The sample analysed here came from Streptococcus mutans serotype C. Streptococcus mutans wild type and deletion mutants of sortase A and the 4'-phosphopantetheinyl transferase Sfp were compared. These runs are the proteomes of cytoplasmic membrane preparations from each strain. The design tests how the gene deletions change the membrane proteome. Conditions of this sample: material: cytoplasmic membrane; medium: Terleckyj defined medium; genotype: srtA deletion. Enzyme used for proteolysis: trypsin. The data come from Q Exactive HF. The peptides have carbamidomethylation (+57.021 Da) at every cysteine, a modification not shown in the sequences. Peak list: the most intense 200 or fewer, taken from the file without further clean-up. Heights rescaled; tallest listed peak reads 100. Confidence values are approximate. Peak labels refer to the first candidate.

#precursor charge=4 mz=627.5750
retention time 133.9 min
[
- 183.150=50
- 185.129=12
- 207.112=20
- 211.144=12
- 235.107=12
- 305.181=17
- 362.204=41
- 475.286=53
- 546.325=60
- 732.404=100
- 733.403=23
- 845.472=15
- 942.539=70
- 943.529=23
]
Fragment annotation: internal PI-CO = 183.150 | internal IA = 185.129 | internal AY-CO = 207.112 | internal PI = 211.144 | internal AY = 235.107 | y3+ = 305.181 | y4+ = 362.204 | y5+ = 475.286 | y6+ = 546.325 | y7+ = 732.404 | y7+ isotope = 733.403 | y9+ = 942.539
What it could be:
1. GLSAEQVSSMVIAYEPIWAIGTGK (90%)
Monoisotopic mass: 2506.2778 Da | Error: -2.7 ppm | Intensity explained: 93% | Protein's organism: Streptococcus mutans | Neutral mass: 2506.271 Da | Residues the ladder does not order: G1-E15, P16-I17, T22-K24